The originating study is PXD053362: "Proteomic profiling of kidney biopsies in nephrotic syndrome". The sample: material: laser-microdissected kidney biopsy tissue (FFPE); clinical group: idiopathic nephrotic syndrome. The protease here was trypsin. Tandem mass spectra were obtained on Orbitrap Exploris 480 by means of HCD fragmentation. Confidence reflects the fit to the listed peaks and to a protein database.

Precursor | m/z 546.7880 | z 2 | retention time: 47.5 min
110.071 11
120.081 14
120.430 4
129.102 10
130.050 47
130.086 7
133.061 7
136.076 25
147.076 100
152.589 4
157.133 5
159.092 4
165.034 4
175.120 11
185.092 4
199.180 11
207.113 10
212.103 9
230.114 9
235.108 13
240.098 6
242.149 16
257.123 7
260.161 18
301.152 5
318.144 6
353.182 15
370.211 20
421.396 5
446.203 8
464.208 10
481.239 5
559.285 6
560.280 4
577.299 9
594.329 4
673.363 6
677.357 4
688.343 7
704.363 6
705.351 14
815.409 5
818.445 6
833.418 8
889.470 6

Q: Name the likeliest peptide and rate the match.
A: YATQLQQIQ (0.99)

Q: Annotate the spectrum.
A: 147.076 (y1), 130.050 (y1-NH3), 136.076 (imm Y), 370.211 (y3-H2O), 260.161 (y2), 242.149 (y2-H2O), 705.351 (b6), 235.108 (b2), 207.113 (a2), 230.114 (int TQ), 212.103 (int TQ-H2O), 577.299 (b5), 833.418 (b7), 446.203 (b4-H2O), 257.123 (int QQ), 559.285 (b5-H2O), 318.144 (b3-H2O), 815.409 (b7-H2O), 301.152 (int ATQ), 677.357 (a6)

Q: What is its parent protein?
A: Keratin, type I cytoskeletal 15 (KRT15, P19012), residues 357 to 365.

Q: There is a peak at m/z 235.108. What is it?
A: m/z 235.108: b2, the first 2 residues (YA), charge 1+.

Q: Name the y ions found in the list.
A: y1 and y2.